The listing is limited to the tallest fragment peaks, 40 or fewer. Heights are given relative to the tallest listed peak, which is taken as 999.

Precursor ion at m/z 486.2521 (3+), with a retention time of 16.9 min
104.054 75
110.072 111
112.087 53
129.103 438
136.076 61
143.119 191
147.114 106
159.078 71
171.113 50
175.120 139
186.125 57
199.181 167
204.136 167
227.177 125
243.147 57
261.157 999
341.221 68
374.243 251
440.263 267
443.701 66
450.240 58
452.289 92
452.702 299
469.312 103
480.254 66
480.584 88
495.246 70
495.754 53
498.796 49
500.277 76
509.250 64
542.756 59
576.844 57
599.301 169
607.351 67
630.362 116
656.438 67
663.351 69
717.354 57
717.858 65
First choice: MKISKYDLPAPR and a calcium ion in place of two protons (+37.947 Da), position not fixed by the fragments
Conf.: fairly confident
From protein: Electron transfer flavoprotein subunit beta (DEACI_0459, A0A8S0X370)
Neutral mass: 1455.734 Da
Ions assigned: 175.120 (y1), 440.263 (y4), 542.756 (y9²⁺), 599.301 (y10²⁺), 663.351 (y11²⁺), 452.702 (b7²⁺), 509.250 (b8²⁺), 443.701 (b7-H2O²⁺), 104.054 (imm. M), 112.087 (imm. R-NH3), 136.076 (imm. Y)

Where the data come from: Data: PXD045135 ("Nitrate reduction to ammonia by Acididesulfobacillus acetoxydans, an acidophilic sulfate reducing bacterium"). Source species: Acididesulfobacillus acetoxydans. Acididesulfobacillus acetoxydans, an acidophilic sulfate reducer, was grown with nitrate or sulfate as electron acceptor to find enzymes of dissimilatory nitrate reduction to ammonium. Comparative proteomics of four biological replicates per condition was performed. The digesting enzyme was trypsin. MS instrument: Orbitrap Exploris 480 | fragmentation: HCD.